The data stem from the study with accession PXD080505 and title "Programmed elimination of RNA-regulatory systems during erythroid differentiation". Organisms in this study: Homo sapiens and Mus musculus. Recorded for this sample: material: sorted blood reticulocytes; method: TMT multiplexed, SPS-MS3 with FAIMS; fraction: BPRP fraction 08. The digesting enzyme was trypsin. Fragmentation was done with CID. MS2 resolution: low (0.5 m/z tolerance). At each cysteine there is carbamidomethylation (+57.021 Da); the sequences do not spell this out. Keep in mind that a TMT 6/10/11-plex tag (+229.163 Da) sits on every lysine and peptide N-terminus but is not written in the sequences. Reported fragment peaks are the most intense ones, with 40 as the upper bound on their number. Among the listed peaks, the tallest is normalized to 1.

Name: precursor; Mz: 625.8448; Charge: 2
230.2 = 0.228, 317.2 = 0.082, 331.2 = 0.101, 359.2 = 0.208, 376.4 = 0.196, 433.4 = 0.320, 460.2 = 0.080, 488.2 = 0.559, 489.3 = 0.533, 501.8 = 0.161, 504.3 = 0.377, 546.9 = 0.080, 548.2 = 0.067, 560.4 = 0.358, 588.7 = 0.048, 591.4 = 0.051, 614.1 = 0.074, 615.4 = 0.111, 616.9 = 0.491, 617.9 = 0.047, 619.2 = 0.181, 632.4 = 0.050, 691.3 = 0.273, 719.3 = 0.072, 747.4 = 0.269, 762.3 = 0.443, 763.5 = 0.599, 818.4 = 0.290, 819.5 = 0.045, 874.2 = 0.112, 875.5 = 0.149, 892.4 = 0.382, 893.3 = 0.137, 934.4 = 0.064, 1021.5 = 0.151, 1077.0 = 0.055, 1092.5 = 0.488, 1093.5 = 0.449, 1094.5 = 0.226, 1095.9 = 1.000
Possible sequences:
* EEMQAGK: almost certain, 99%
Theoretical neutral mass: 1249.6742 Da
Mass error: +0.7 ppm
Explained intensity: 49%
Cleavages seen: 6 of 6
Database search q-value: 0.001
Neutral mass: 1249.675 Da
Marked peaks:
230.2 = 0.228 = unassigned, 317.2 = 0.082 = y_4(2+), 331.2 = 0.101 = a_1, 359.2 = 0.208 = b_1, 376.4 = 0.196 = y_1, 433.4 = 0.320 = y_2, 460.2 = 0.080 = a_2, 488.2 = 0.559 = b_2, 489.3 = 0.533 = unassigned, 501.8 = 0.161 = unassigned, 504.3 = 0.377 = y_3, 546.9 = 0.080 = unassigned, 548.2 = 0.067 = unassigned, 560.4 = 0.358 = unassigned, 588.7 = 0.048 = unassigned, 591.4 = 0.051 = a_3, 614.1 = 0.074 = unassigned, 615.4 = 0.111 = y_4-NH3, 616.9 = 0.491 = precursor-H2O(2+), 617.9 = 0.047 = unassigned, 619.2 = 0.181 = b_3, 632.4 = 0.050 = y_4, 691.3 = 0.273 = unassigned, 719.3 = 0.072 = a_4, 747.4 = 0.269 = b_4, 762.3 = 0.443 = unassigned, 763.5 = 0.599 = y_5, 818.4 = 0.290 = b_5, 819.5 = 0.045 = b_5 13C, 874.2 = 0.112 = unassigned, 875.5 = 0.149 = b_6, 892.4 = 0.382 = y_6, 893.3 = 0.137 = y_6 13C, 934.4 = 0.064 = unassigned, 1021.5 = 0.151 = unassigned, 1077.0 = 0.055 = unassigned, 1092.5 = 0.488 = unassigned, 1093.5 = 0.449 = unassigned, 1094.5 = 0.226 = unassigned, 1095.9 = 1.000 = unassigned